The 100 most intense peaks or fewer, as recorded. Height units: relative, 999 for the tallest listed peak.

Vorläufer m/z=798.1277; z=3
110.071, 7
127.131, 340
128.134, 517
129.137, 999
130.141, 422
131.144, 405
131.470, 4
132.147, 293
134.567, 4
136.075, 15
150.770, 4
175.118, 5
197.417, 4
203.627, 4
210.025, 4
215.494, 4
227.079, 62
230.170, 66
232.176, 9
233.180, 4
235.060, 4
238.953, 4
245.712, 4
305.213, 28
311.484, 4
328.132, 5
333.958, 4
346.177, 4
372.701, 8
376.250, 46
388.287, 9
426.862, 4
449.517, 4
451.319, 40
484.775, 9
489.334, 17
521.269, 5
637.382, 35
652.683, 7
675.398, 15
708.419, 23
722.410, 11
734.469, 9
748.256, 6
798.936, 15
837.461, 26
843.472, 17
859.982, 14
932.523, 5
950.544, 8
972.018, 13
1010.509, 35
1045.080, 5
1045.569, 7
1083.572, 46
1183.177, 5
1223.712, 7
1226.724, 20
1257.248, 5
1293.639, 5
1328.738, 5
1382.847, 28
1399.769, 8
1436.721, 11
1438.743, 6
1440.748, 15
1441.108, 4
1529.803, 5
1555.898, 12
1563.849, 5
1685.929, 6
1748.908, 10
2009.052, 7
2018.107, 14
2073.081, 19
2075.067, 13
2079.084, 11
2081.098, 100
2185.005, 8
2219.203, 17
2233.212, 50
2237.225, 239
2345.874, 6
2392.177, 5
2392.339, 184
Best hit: (tmtpro)-ALGEYGDK(tmtpro)LEAGEK(tmtpro)
Probability: 0.90
Monoisotopic mass: 2391.3467 Da
Observed mass: 2391.361 Da
Order not shown by the fragments: G3-E4, Y5-D7, G12-E13
Matched peaks: 129.137: tag reporter, 128.134: tag reporter, 130.141: tag reporter, 131.144: tag reporter, 127.131: tag reporter, 132.147: tag reporter, 2392.339: p, 376.250: b1, 451.319: y1, 1010.509: b7, 637.382: y3, 305.213: cleaved tag, 1382.847: y7, 837.461: y5, 708.419: y4, 489.334: b2, 675.398: b4, 136.075: immonium Y, 1555.898: b9, 950.544: y6

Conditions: For digestion, trypsin was used. MS used: Orbitrap Exploris 480. Peaks come from MaxQuant's processed lists, in which most multiply charged fragments are given as 1+.